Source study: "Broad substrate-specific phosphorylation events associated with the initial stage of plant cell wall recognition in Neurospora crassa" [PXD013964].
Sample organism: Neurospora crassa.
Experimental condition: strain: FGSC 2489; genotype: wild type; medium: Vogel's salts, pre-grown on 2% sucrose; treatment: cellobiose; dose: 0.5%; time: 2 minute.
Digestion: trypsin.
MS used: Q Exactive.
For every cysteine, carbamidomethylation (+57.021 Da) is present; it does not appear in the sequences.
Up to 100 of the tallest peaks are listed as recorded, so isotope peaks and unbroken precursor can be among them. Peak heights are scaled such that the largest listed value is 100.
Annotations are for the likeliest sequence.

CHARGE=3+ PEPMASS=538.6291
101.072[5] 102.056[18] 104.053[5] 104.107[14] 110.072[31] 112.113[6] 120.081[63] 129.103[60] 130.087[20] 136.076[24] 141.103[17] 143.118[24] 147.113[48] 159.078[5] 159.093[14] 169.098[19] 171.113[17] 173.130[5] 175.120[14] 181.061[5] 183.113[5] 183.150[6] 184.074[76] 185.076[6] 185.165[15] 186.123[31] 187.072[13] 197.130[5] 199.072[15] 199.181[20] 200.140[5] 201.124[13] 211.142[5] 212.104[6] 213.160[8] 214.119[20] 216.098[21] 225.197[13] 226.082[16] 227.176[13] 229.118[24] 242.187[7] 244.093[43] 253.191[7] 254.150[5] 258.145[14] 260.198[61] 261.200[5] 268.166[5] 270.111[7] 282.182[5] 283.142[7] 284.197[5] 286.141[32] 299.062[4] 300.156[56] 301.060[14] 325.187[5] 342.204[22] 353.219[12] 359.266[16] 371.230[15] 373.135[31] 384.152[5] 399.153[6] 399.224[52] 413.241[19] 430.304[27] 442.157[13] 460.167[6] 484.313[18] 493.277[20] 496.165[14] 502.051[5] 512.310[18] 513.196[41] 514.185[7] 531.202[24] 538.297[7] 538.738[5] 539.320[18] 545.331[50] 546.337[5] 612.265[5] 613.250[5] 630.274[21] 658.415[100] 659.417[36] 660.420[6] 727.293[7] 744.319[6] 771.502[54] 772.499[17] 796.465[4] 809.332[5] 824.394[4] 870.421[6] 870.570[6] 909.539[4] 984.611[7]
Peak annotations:
- y1 +K, 147.113
- y2 +L, 260.198
- y3 +V, 359.266
- y4 +A, 430.304
- y5 +D, 545.331
- y6 +L, 658.415
- y7 +L, 771.502
- y8 +V, 870.570
- y9 +N, 984.611
- b2 +NE, 244.093
- b3 +E, 373.135
- b4 +S, 460.167
- b5 +A, 531.202
- b6 +V, 630.274
- b7 +N, 744.319
- y1-H2O, 129.103
- y1-NH3, 130.087
- y2-H2O, 242.187
- b2-H2O, 226.082
- b4-H2O, 442.157
- b5-H2O, 513.196
- b5-NH3, 514.185
- b6-H2O, 612.265
- b6-NH3, 613.250
- b7-NH3, 727.293
- a2, 216.098
- internal-SAV, 258.145
- internal-AVL, 284.197
- internal-DAV, 286.141
- internal-LDA, 300.156
- internal-LLD, 342.204
- internal-LDAV, 399.224
- internal-LLDA, 413.241
- imm(E), 102.056
- y2 13C, 261.200
- y5 13C, 546.337
- y6 13C, 659.417
- y6 13C2, 660.420
- y7 13C, 772.499
Proposed peptides:
#1 NEESAVNVLLDAVLK (confidence 0.99)
Modifications: none
Formula: C70H120N18O25
Theoretical neutral mass: 1612.8672 Da
Error: -1.1 ppm
Intensity explained: 55%
Species: Neurospora crassa